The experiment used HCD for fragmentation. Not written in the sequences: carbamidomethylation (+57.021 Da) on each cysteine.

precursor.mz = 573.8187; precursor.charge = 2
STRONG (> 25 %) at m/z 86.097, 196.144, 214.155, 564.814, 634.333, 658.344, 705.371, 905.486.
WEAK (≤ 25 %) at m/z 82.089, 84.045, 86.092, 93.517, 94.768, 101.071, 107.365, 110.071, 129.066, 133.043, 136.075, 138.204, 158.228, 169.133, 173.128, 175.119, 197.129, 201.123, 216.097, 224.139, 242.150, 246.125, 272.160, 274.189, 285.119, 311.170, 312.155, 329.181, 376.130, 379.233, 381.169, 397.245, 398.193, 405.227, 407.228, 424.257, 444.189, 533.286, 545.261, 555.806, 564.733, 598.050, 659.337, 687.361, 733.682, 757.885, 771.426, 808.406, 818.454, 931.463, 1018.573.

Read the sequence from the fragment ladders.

The 2+ precursor ion, m/z 573.8187, has neutral mass 1145.623 Da.

y series | from C-terminus | start H2O + H+ (19.018):
y1 175.119: +156.101 = R
y2 274.189: +99.070 = V
y3 405.227: +131.038 = M
y4 533.286: +128.059 = Q
y5 634.333: +101.047 = T
y6 705.371: +71.038 = A
y7 818.454: +113.083 = L/I
y8 905.486: +87.032 = S
y9 1018.573: +113.087 = L/I
From the end of the y ladder to the whole peptide (MH+): 128.06 = Q

Here is the b series, read from the N-terminus and starting from a proton (1.007):
b2 242.150: +241.143 = a gap (could be L/I + Q, in either order)
b3 329.181: +87.031 = S

Assigned peptide QISLATQMVR, theoretical mass 1145.623 Da. The mass differences alone cannot distinguish L from I.

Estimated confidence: high
Ions assigned: 84.045 [imm. Q-NH3], 86.097 [imm. L/I], 101.071 [a1], 173.128 [internal IS-CO], 175.119 [y1], 201.123 [internal IS], 214.155 [a2], 224.139 [b2-H2O], 242.150 [b2], 272.160 [internal SLA], 274.189 [y2], 311.170 [b3-H2O], 312.155 [b3-NH3], 329.181 [b3], 405.227 [y3], 424.257 [b4-H2O], 533.286 [y4], 564.814 [precursor-H2O 2+], 634.333 [y5], 687.361 [y6-H2O], 705.371 [y6], 818.454 [y7], 905.486 [y8], 1018.573 [y9]